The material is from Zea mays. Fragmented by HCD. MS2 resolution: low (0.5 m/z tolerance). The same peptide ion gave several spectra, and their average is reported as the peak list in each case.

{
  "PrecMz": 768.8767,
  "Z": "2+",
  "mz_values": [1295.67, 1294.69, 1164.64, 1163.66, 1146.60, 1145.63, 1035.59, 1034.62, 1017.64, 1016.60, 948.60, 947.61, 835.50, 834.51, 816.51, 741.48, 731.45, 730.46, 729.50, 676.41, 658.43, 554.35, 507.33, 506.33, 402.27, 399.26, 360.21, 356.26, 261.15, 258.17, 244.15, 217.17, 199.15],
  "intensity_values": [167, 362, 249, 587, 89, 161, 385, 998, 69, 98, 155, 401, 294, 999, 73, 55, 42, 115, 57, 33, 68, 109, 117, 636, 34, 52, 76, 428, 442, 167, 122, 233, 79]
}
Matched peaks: y4 (506.33), y7 +SQI (834.51), y8 +L (947.61), y9 +S (1034.62), y10 +E (1163.66), y11 +M (1294.69), y2-H2O (258.17), y6-H2O (729.50), y6-NH3 (730.46), y7-H2O (816.51), y9-H2O (1016.60), y10-H2O (1145.63), b3-H2O (356.26), y4 isotope (507.33), y6-NH3 isotope (731.45), y7 isotope (835.50), y8 isotope (948.60), y9 isotope (1035.59), y10 isotope (1164.64), y11 isotope (1295.67)
Assignment: ELMESLSQITEEK, confident, 99%
Chemical formula: C64H109N15O26S | Calculated monoisotopic mass: 1535.7389 Da | Explained intensity: 82%